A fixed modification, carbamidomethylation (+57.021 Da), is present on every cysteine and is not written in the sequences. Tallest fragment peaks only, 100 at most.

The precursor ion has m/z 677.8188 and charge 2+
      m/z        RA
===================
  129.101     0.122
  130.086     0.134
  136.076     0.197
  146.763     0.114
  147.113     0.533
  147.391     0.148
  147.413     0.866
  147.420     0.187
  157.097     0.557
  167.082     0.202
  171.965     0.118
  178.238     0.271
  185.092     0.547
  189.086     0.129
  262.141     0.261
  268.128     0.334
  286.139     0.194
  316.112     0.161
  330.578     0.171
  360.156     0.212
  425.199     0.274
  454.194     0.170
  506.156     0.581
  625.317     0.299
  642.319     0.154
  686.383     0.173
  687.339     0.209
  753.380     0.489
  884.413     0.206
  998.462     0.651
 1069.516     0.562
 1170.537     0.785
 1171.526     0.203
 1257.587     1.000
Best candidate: PSTANMQSLYDK (99%)
Molecular formula: C57H91N15O21S
Precursor error: -0.3 ppm
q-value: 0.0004
From protein: Rab GDP dissociation inhibitor (LOC113506161, A0A7E5WXB4)
Species: Trichoplusia ni
Neutral mass: 1353.623 Da
Peptide ends: one end was not made by the enzyme
Order not shown by the fragments: S8-L9
Annotation:
y11 1257.587
y10 1170.537
y8 998.462
y9 1069.516
a2 157.097
b2 185.092
y1 147.113
y6 753.380
b3-H2O 268.128
y5 625.317
y3 425.199
y2 262.141
y7 884.413
b2-H2O 167.082
imm. Y 136.076
b3 286.139
b5-NH3 454.194
y1-NH3 130.086
int ST 189.086
y1-H2O 129.101

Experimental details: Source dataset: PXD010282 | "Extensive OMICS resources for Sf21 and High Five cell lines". The study covers Spodoptera frugiperda and Trichoplusia ni. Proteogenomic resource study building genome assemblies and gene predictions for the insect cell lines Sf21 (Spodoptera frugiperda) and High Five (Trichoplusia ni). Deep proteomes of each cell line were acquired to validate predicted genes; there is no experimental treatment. The sample: strain: High Five; material: cells; extract: tryptic peptides, high pH reversed-phase prefractionated; method: MaxQuant Andromeda peak list, HCD FTMS. Digestion of the proteins employed trypsin. Charge deconvolution was applied to those fragments whose charge was readable.